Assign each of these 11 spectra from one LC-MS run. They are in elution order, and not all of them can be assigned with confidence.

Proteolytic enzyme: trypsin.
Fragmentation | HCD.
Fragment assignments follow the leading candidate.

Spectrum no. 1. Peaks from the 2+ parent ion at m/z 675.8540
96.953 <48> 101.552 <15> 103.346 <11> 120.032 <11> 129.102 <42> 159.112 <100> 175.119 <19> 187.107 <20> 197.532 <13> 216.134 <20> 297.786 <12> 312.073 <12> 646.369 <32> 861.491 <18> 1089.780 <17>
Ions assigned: [(175.119, "y1 +R"), (646.369, "y5"), (861.491, "y7 +SK"), (187.107, "b2 +SV"), (159.112, "a2"), (216.134, "int(SK)")]
Sequence: SVSSESKPFNLR 90%
Backbone bonds with an ion: 4 of 11; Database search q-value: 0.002; Observed mass: 1349.693 Da

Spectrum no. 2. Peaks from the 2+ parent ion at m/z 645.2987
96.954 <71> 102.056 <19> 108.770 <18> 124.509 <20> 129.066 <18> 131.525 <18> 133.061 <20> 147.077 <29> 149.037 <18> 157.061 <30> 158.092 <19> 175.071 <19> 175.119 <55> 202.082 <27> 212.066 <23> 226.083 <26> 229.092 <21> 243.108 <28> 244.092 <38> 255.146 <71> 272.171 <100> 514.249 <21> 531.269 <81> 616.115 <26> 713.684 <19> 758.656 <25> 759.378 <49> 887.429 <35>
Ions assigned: [(175.119, "y1 +R"), (272.171, "y2 +P"), (531.269, "y4 +QM"), (759.378, "y6 +LD"), (175.071, "b2 +SS"), (158.092, "y1-NH3"), (255.146, "y2-NH3"), (157.061, "b2-H2O"), (147.077, "a2"), (202.082, "int(SN)"), (229.092, "int(NN)"), (243.108, "int(NQ)"), (244.092, "int(DQ)")]
Sequence: SSNNQLDQMPR 99%
Backbone bonds with an ion: 5 of 10; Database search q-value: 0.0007; Observed mass: 1288.583 Da

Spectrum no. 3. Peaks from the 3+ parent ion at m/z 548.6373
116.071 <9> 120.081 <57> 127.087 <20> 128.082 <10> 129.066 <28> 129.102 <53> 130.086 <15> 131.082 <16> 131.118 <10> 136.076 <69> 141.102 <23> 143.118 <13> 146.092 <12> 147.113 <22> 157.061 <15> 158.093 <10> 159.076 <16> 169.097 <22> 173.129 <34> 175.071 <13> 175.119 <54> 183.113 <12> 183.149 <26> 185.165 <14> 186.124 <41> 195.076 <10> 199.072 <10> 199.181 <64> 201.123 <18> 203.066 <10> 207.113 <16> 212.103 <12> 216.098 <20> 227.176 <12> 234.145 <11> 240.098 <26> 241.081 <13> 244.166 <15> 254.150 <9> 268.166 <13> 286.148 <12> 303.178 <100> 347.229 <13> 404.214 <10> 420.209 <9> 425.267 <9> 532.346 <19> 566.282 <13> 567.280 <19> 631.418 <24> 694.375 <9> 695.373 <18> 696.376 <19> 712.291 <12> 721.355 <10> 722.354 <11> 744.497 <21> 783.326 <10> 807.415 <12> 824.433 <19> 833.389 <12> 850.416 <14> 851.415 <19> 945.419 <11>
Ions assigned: [(147.113, "y1 +K"), (234.145, "y2 +S"), (347.229, "y3 +L"), (532.346, "y4 +K[Carbamidomethyl]"), (631.418, "y5 +V"), (744.497, "y6 +I"), (129.102, "y1-H2O"), (130.086, "y1-NH3"), (240.098, "b2-NH3"), (712.291, "b6-H2O"), (783.326, "b7-H2O")]
Sequence: QQSQEEAVIVK[Carbamidomethyl]LSK 40%; something unlisted 60%
Observed mass: 1642.890 Da

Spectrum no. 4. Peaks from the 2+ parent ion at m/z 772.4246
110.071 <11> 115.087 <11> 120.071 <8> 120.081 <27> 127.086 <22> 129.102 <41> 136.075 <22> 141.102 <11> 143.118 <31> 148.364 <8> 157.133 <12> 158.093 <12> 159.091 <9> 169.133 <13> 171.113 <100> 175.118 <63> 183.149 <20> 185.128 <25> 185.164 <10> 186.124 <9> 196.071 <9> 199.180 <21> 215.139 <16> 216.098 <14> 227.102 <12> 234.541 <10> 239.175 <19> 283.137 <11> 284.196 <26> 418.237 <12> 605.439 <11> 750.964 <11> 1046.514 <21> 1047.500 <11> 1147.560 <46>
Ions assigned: [(175.118, "y1 +R"), (418.237, "y4 +ATA"), (1046.514, "y12"), (1147.560, "y13 +T"), (171.113, "b2 +VA"), (284.196, "b3 +L"), (158.093, "y1-NH3"), (143.118, "a2"), (157.133, "int(AL-CO)"), (185.128, "int(AL)"), (215.139, "int(IT)"), (216.098, "int(TGG)")]
Sequence: VALITGGASGIGEATAR 90%
Backbone bonds with an ion: 6 of 16; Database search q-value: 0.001; Observed mass: 1542.835 Da

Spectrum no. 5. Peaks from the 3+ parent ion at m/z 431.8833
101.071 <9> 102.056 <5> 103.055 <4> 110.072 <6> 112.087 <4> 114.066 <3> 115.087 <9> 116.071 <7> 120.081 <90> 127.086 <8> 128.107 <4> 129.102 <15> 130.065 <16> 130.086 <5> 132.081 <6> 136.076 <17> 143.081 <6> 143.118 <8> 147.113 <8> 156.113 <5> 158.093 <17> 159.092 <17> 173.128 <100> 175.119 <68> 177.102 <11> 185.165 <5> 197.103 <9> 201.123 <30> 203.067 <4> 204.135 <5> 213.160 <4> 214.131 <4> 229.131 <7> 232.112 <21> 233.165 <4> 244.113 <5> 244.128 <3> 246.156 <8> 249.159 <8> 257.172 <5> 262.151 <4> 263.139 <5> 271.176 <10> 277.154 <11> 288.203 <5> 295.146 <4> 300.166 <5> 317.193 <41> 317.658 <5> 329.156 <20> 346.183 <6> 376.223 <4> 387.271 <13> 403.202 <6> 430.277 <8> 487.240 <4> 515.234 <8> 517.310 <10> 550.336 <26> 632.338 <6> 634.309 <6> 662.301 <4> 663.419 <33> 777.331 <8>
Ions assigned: [(175.119, "y1 +R"), (246.156, "y2 +A"), (317.193, "y3 +A"), (430.277, "y4 +I"), (517.310, "y5 +S"), (632.338, "y6 +D"), (214.131, "b2 +GR"), (329.156, "b3 +D"), (515.234, "b4 +W"), (662.301, "b5 +F"), (777.331, "b6 +D"), (158.093, "y1-NH3"), (229.131, "y2-NH3"), (300.166, "y3-NH3"), (197.103, "b2-NH3"), (487.240, "a4"), (634.309, "a5"), (115.087, "int(AA-CO)"), (143.081, "int(AA)"), (173.128, "int(SI-CO)"), (201.123, "int(SI)"), (203.067, "int(DS)"), (112.087, "R-NH3 immonium"), (120.081, "F immonium"), (159.092, "W immonium")]
Sequence: GRDWFDSIAAR 99%
Backbone bonds with an ion: 9 of 10; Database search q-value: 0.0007; Observed mass: 1292.628 Da

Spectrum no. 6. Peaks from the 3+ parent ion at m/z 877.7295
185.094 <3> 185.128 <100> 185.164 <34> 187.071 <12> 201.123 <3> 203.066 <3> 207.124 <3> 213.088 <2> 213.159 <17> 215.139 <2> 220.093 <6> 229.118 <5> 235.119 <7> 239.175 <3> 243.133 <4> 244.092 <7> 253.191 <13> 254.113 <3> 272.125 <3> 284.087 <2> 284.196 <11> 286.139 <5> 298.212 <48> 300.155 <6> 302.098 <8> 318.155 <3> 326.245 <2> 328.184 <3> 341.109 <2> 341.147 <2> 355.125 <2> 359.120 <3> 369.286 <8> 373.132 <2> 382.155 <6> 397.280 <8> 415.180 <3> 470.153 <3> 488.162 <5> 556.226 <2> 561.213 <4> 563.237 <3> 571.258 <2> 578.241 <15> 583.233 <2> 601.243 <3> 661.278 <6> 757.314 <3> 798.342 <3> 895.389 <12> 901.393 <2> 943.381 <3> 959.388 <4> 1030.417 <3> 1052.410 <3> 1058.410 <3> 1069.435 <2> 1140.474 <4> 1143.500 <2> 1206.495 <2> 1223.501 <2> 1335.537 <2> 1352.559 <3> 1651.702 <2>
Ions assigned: [(220.093, "y2 +NS"), (1030.417, "y10"), (185.128, "b2 +IA"), (298.212, "b3 +L"), (397.280, "b4 +V"), (203.066, "y2-NH3"), (1052.410, "y20-H2O^2"), (369.286, "a4"), (244.092, "int(GEG)"), (254.113, "int(PSS-H2O)"), (272.125, "int(PSS)"), (284.087, "int(DGE-H2O)"), (284.196, "int(ALV)"), (286.139, "int(IDG)"), (300.155, "int(GEL)"), (302.098, "int(DGE)"), (326.245, "int(LVI)"), (328.184, "int(VID)"), (359.120, "int(DGEG)"), (373.132, "int(GEGE)"), (415.180, "int(IDGE)")]
Sequence: IALVIDGEGELEMAC[Carbamidomethyl]PHMPSSSSNS 60%; something unlisted 40%
Observed mass: 2630.167 Da

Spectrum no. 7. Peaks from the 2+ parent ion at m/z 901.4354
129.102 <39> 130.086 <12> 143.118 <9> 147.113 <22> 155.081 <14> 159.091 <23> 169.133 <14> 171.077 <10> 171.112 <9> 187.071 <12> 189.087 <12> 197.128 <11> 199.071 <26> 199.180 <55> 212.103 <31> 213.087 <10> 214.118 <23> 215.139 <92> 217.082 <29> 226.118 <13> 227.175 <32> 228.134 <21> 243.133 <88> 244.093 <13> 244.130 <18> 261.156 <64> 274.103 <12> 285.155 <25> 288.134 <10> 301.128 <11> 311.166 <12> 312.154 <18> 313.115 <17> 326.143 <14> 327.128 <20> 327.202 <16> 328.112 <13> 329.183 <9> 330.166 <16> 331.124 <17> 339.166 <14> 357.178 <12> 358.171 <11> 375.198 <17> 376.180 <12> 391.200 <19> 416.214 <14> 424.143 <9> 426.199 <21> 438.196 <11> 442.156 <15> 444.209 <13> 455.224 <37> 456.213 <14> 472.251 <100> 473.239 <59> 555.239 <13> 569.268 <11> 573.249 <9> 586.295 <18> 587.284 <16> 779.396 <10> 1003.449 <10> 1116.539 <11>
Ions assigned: [(147.113, "y1 +K"), (261.156, "y2 +N"), (375.198, "y3 +N"), (472.251, "y4 +P"), (587.284, "y5 +N[Deamidated]"), (1003.449, "y8 +ETW"), (1116.539, "y9 +I"), (243.133, "b2 +IE"), (330.166, "b3 +S"), (573.249, "b6 +EGG"), (129.102, "y1-H2O"), (130.086, "y1-NH3"), (244.130, "y2-NH3"), (358.171, "y3-NH3"), (455.224, "y4-NH3"), (312.154, "b3-H2O"), (555.239, "b6-H2O"), (215.139, "a2"), (143.118, "int(GL-CO)"), (171.112, "int(GL)"), (187.071, "int(EG)"), (189.087, "int(ES-CO)"), (199.071, "int(ES-H2O)"), (199.180, "int(LI-CO)"), (212.103, "int(PN)"), (213.087, "int(N[Deamidated]P)"), (217.082, "int(ES)"), (227.175, "int(LI)"), (228.134, "int(GGL)"), (244.093, "int(EGG)"), (274.103, "int(SEG)"), (288.134, "int(TW)"), (327.128, "int(N[Deamidated]PN)"), (331.124, "int(SEGG)"), (357.178, "int(EGGL)"), (159.091, "W immonium")]
Sequence: IESEGGLIETWN[Deamidated]PNNK 55%; IESEGGLIETWNPN[Deamidated]NK 25%; something unlisted 20%
Localization is not certain.
Observed mass: 1800.856 Da

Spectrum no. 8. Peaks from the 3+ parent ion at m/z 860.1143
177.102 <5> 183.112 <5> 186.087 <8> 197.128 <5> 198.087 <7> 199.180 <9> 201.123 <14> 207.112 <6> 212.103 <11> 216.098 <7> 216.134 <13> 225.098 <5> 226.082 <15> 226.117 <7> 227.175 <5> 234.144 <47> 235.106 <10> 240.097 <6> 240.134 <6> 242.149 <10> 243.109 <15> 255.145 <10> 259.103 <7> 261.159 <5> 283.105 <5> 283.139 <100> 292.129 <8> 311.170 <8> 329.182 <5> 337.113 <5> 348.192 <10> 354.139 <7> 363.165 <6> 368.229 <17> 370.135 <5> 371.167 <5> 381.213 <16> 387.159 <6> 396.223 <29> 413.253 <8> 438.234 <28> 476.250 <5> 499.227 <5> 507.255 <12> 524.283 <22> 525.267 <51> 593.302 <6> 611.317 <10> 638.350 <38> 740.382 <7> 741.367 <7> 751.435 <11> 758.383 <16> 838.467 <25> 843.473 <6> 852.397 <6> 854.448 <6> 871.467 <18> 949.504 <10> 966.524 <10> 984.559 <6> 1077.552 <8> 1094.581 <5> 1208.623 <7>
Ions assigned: [(234.144, "y2 +SK"), (381.213, "y3 +F"), (438.234, "y4 +G"), (525.267, "y5 +S"), (638.350, "y6 +L"), (751.435, "y7 +I"), (838.467, "y8 +S"), (966.524, "y9 +Q"), (1094.581, "y10 +Q"), (1208.623, "y11 +N"), (283.139, "b3 +PGQ"), (396.223, "b4 +I"), (524.283, "b5 +Q"), (611.317, "b6 +S"), (758.383, "b7 +F"), (871.467, "b8 +L"), (984.559, "b9 +L"), (216.134, "y2-H2O"), (949.504, "y9-NH3"), (1077.552, "y10-NH3"), (507.255, "b5-NH3"), (593.302, "b6-H2O"), (255.145, "a3"), (368.229, "a4"), (843.473, "a8"), (183.112, "int(LS-H2O)"), (186.087, "int(GQ)"), (198.087, "int(QS-H2O)"), (199.180, "int(LL-CO)"), (201.123, "int(LS)"), (207.112, "int(SF-CO)"), (216.098, "int(QS)"), (227.175, "int(LL)"), (235.106, "int(SF)"), (242.149, "int(QI)"), (243.109, "int(NQ)"), (259.103, "int(SGN)"), (261.159, "int(FL)"), (292.129, "int(SGF)"), (311.170, "int(IQS-H2O)"), (329.182, "int(IQS)"), (348.192, "int(SFL)"), (363.165, "int(QSF)"), (371.167, "int(QNQ)"), (387.159, "int(SGNQ)"), (476.250, "int(IQSF)"), (499.227, "int(QNQQ)")]
Sequence: PGQIQSFLLSGNQNQQSILSGFSK 50%; PGQLQSFLLSGNQNQQSILSGFSK 50%
I/L variants: identical fragment masses.
Observed mass: 2577.321 Da

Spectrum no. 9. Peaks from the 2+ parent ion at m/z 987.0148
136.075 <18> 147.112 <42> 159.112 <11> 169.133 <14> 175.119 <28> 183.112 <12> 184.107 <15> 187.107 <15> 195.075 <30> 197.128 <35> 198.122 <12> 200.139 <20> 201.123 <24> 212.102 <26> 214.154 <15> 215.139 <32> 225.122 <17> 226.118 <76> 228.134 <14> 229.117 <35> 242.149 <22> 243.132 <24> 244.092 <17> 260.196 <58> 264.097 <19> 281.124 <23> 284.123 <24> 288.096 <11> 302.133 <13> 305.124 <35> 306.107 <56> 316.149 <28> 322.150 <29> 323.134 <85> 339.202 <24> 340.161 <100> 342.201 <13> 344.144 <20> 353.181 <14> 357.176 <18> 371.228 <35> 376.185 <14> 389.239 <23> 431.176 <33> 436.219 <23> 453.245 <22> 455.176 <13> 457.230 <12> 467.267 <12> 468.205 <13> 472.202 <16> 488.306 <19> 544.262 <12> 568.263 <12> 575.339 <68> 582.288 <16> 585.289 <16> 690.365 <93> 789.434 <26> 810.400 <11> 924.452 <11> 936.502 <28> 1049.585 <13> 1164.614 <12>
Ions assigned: [(147.112, "y1 +K"), (260.196, "y2 +I"), (389.239, "y3 +E"), (488.306, "y4 +V"), (575.339, "y5 +S"), (690.365, "y6 +N[Deamidated]"), (789.434, "y7 +V"), (936.502, "y8 +F"), (1049.585, "y9 +I"), (1164.614, "y10 +D"), (212.102, "b2 +NP"), (340.161, "b3 +Q"), (453.245, "b4 +L"), (371.228, "y3-H2O"), (195.075, "b2-NH3"), (322.150, "b3-H2O"), (323.134, "b3-NH3"), (436.219, "b4-NH3"), (184.107, "a2"), (159.112, "int(SV-CO)"), (187.107, "int(SV)"), (198.122, "int(PQ-CO)"), (201.123, "int(DL-CO)"), (214.154, "int(QL-CO)"), (215.139, "int(EI-CO)"), (225.122, "int(EI-H2O)"), (226.118, "int(PQ)"), (229.117, "int(DL)"), (242.149, "int(QL)"), (243.132, "int(EI)"), (244.092, "int(QD)"), (284.123, "int(VN[Deamidated]S-H2O)"), (302.133, "int(VN[Deamidated]S)"), (316.149, "int(SVE)"), (339.202, "int(PQL)"), (342.201, "int(LDI)"), (344.144, "int(DLD)"), (357.176, "int(LQD)"), (376.185, "int(DIF)"), (431.176, "int(N[Deamidated]SVE)"), (457.230, "int(DLDI)"), (472.202, "int(QDLD)"), (582.288, "int(PQLQD)")]
Sequence: NPQLQDLDIFVN[Deamidated]SVEIK 99%
Backbone bonds with an ion: 13 of 16; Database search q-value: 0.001; Observed mass: 1972.015 Da

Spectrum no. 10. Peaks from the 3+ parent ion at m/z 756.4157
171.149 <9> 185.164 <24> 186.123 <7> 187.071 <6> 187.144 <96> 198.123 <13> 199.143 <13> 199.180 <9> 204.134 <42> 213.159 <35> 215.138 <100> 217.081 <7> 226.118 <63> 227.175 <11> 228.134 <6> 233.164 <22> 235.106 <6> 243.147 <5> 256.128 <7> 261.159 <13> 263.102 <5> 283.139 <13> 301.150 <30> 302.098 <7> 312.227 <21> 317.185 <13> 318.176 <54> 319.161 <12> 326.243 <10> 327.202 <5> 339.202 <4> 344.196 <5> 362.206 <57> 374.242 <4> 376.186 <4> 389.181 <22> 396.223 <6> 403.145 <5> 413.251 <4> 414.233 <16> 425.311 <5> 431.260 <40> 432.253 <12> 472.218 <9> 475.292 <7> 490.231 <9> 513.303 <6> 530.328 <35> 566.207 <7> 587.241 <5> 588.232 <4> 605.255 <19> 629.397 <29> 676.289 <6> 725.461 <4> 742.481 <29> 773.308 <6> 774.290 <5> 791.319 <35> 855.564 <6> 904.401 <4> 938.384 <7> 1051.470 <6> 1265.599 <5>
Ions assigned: [(204.134, "y2 +GK"), (318.176, "y3 +N"), (431.260, "y4 +L"), (530.328, "y5 +V"), (629.397, "y6 +V"), (742.481, "y7 +L"), (855.564, "y8 +I"), (215.138, "b2 +TL"), (362.206, "b3 +F"), (475.292, "b4 +L"), (1265.599, "b11"), (186.123, "y2-H2O"), (301.150, "y3-NH3"), (413.251, "y4-H2O"), (414.233, "y4-NH3"), (513.303, "y5-NH3"), (725.461, "y7-NH3"), (344.196, "b3-H2O"), (187.144, "a2"), (171.149, "int(VV-CO)"), (185.164, "int(LV-CO)"), (187.071, "int(DA)"), (198.123, "int(PQ-CO)"), (199.143, "int(VV)"), (199.180, "int(IL-CO)"), (213.159, "int(LV)"), (217.081, "int(TD)"), (226.118, "int(PQ)"), (227.175, "int(IL)"), (228.134, "int(LN)"), (233.164, "int(LF-CO)"), (235.106, "int(DF-CO)"), (261.159, "int(LF)"), (263.102, "int(DF)"), (302.098, "int(DAD)"), (312.227, "int(LVV)"), (326.243, "int(ILV)"), (327.202, "int(VLN)"), (339.202, "int(LPQ)"), (374.242, "int(LFL)"), (376.186, "int(DFI)"), (389.181, "int(PQY)"), (403.145, "int(TDAD)"), (425.311, "int(ILVV)"), (490.231, "int(PQYT)"), (605.255, "int(PQYTD)"), (676.289, "int(PQYTDA)")]
Sequence: TLFLPQYTDADFILVVLNGK 99%
Backbone bonds with an ion: 11 of 19; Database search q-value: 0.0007; Observed mass: 2266.225 Da

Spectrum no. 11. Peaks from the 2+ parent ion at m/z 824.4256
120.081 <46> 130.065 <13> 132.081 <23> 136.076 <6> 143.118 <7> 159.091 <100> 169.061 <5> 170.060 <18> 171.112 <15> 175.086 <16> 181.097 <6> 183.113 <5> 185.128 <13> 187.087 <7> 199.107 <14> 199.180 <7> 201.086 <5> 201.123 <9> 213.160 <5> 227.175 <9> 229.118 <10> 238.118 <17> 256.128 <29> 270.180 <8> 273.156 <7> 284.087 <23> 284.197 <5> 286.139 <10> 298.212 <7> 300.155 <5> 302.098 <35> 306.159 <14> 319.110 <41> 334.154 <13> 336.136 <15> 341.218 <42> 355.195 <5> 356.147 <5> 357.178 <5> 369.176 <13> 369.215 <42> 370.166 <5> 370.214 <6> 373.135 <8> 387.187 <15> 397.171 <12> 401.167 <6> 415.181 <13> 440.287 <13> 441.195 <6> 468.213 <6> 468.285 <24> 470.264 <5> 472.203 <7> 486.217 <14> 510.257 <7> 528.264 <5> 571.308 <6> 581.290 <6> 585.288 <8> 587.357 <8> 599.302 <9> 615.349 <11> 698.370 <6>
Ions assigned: [(336.136, "y2 +WM"), (302.098, "b3 +EGD"), (415.181, "b4 +I"), (528.264, "b5 +I"), (599.302, "b6 +A"), (698.370, "b7 +V"), (169.061, "b2-H2O"), (284.087, "b3-H2O"), (397.171, "b4-H2O"), (510.257, "b5-H2O"), (581.290, "b6-H2O"), (387.187, "a4"), (571.308, "a6"), (238.118, "int(PTG-H2O)"), (256.128, "int(PTG)"), (270.180, "int(GIV)"), (284.197, "int(IAV)"), (286.139, "int(GDI)"), (298.212, "int(IIA)"), (355.195, "int(VPTG)"), (369.215, "int(AVPT)"), (615.349, "int(PTGIVF)"), (120.081, "F immonium"), (159.091, "W immonium")]
Sequence: EGDIIAVPTGIVFWM 90%
Backbone bonds with an ion: 6 of 14; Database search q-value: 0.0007; Observed mass: 1646.837 Da